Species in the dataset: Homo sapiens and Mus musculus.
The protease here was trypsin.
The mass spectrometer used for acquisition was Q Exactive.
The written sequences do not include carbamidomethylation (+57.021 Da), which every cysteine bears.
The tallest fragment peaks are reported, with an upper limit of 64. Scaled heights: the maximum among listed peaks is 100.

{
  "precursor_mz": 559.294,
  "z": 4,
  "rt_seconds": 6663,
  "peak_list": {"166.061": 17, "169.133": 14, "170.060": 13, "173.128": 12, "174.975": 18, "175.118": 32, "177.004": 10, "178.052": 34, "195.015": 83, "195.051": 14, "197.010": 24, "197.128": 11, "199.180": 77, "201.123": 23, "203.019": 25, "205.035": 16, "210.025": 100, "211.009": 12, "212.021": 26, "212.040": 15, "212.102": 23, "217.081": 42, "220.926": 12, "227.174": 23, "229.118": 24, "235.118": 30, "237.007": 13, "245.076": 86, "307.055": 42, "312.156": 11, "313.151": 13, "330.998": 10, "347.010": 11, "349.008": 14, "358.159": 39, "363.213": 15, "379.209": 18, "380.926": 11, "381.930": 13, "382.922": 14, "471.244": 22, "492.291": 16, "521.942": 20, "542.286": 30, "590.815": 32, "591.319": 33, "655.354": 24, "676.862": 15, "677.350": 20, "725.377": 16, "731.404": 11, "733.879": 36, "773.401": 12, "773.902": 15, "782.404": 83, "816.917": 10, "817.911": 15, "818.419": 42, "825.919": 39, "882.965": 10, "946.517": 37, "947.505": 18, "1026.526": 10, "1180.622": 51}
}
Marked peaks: y13 2+ = 782.404 | a2 = 199.180 | y9 = 1180.622 | y6 = 818.419 | y14 2+ = 825.919 | int LDE = 358.159 | y7 = 946.517 | y12 2+ = 733.879 | y9 2+ isotope = 591.319 | y9 2+ = 590.815 | y1 = 175.118 | y8 2+ = 542.286 | y5 = 655.354 | b2 = 227.174 | b4 = 471.244 | y13 3+ = 521.942 | y3 = 379.209 | y4 = 492.291 | y13-H2O 2+ isotope = 773.902 | y11 2+ = 676.862 | int PHK = 363.213 | int PNT = 313.151 | y13-H2O 2+ = 773.401 | y14-H2O 2+ = 816.917
Rank 1: LLDELSPNTAPHKYYIGFR
Certainty: 0.99
Other possibilities: none
Formula: C104H156N26O29 | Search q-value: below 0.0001 | From protein: Ferrochelatase, mitochondrial (FECH, P22830) | Taxon: Homo sapiens